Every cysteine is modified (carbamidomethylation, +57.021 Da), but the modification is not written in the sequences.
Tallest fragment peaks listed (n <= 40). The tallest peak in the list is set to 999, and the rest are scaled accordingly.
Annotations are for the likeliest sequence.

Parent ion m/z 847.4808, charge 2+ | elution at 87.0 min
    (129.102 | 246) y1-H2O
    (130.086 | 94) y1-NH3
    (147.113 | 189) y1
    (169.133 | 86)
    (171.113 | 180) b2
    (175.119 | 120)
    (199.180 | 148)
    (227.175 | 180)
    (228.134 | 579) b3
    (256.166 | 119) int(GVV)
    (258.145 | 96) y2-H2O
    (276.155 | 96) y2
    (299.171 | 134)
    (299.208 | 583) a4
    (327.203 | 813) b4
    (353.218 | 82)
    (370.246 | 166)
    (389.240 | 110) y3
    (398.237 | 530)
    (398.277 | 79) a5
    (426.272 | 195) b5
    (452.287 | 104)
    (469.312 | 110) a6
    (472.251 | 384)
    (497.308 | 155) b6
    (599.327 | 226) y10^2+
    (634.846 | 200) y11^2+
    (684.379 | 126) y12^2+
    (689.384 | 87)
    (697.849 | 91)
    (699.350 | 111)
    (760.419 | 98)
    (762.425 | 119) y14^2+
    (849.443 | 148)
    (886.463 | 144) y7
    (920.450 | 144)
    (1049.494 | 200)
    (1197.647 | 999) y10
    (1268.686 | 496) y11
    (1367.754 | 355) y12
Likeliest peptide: VAGVVAPTLPREDLEK, 0.99
Formula: C75H128N20O24
Calculated monoisotopic mass: 1692.9410 Da
Error: +3.5 ppm
Intensity explained: 69%
Cleavages seen: 9 of 15
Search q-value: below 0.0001
Source protein: ATP-dependent DNA helicase Q1 (RECQL, P46063)
Position in protein: 529-544

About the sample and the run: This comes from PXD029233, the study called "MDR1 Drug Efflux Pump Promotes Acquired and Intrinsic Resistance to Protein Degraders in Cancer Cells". Taxonomy: Homo sapiens. Experimental condition: strain: SUM159; material: cancer cells; resistance: MZ1-resistant; extract: total proteome. Cleavage enzyme: trypsin. Spectra were acquired by HCD fragmentation.